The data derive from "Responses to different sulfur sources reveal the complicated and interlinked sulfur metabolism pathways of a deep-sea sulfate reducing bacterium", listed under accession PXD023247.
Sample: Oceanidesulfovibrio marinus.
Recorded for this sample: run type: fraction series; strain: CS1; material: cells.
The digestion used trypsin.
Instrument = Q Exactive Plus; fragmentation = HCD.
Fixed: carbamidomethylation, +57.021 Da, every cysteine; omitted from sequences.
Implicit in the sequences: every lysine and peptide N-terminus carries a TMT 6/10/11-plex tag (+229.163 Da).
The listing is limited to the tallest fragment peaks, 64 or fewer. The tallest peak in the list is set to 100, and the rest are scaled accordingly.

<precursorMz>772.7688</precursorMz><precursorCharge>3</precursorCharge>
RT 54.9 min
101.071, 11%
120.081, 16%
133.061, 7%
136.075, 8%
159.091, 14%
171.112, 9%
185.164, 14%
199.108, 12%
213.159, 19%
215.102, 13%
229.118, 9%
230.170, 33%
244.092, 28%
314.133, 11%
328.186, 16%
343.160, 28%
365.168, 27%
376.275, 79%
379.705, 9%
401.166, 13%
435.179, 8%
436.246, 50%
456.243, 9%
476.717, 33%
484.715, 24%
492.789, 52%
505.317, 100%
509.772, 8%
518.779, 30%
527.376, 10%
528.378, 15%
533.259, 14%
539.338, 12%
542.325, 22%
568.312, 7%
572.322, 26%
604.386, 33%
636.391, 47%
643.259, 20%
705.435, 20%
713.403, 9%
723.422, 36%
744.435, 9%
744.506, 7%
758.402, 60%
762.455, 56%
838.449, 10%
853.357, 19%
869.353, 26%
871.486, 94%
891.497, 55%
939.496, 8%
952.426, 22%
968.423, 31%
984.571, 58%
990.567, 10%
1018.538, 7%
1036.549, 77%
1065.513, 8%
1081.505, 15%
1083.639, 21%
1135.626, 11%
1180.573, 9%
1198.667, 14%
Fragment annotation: 376.275 (y1); 505.317 (y2); 604.386 (y3); 705.435 (y4); 762.455 (y5); 891.497 (y6); 990.567 (y7); 572.322 (b4); 758.402 (b5); 871.486 (b6); 984.571 (b7); 1083.639 (b8); 1198.667 (b9); 185.164 (LV-CO internal); 213.159 (LV internal); 215.102 (VD internal); 229.118 (VE internal); 244.092 (DQ internal); 328.186 (LVD internal); 343.160 (VDQ internal); 456.243 (LVDQ internal); 101.071 (immonium Q); 159.091 (immonium W); 230.170 (cleaved tag)
ID: AVGDWILVDQVEGTVEK (confidence 99%)
Molecular formula: C99[13C]8H172N22[15N]2O32
Peptide ends: one end was not made by the enzyme
Order taken from the database: A1-D4